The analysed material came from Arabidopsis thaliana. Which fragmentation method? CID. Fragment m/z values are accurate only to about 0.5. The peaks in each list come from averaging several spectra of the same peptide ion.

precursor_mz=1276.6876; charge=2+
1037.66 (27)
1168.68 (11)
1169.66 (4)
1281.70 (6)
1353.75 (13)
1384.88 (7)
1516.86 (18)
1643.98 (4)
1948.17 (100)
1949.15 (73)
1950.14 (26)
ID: (+304.21)-Q(+0.98)VQC(+57.02)ISFIAYK(+304.21)PPSFTG, 55%; else (+304.21)-QVQ(+0.98)C(+57.02)ISFIAYK(+304.21)PPSFTG, 30%
Same sequence; the site is what is uncertain.
Source protein: Ribulose bisphosphate carboxylase small subunit 1A, chloroplastic (RBCS-1A, P10795)
Position in protein: 164-180
Organism: Arabidopsis thaliana
Identified fragments, taking the likeliest candidate: y7 = 1037.66 | b7 = 1168.68 | b7+i = 1169.66 | b8 = 1281.70 | y10 = 1384.88 | b11 = 1948.17 | b11+i = 1949.15